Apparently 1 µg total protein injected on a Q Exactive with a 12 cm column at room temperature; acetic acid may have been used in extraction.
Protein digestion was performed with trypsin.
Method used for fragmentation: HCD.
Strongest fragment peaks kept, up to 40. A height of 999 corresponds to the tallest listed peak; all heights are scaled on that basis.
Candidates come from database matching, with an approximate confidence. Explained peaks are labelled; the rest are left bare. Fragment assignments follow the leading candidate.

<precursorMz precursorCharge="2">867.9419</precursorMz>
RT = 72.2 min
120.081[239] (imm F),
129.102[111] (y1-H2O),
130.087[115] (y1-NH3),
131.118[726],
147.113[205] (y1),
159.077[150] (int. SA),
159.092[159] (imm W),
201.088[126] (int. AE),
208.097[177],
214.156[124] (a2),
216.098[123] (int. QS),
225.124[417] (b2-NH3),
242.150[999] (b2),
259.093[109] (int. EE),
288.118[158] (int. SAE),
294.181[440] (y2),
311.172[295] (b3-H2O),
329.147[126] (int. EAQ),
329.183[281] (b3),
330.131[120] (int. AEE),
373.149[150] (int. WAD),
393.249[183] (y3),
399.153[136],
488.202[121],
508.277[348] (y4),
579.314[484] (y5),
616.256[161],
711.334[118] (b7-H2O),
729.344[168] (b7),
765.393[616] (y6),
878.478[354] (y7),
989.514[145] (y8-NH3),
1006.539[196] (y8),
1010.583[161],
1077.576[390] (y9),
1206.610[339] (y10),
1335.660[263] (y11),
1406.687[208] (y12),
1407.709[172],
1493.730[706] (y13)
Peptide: LQSAEEAQLWADVFK
Estimated confidence: 0.99
Formula: C79H119N19O25 | Calculated mass: 1733.8625 Da | Precursor error: +3.9 ppm | Intensity explained: 84% | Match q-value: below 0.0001 | Measured neutral mass: 1733.869 Da | Stretches of unproven order: L1-Q2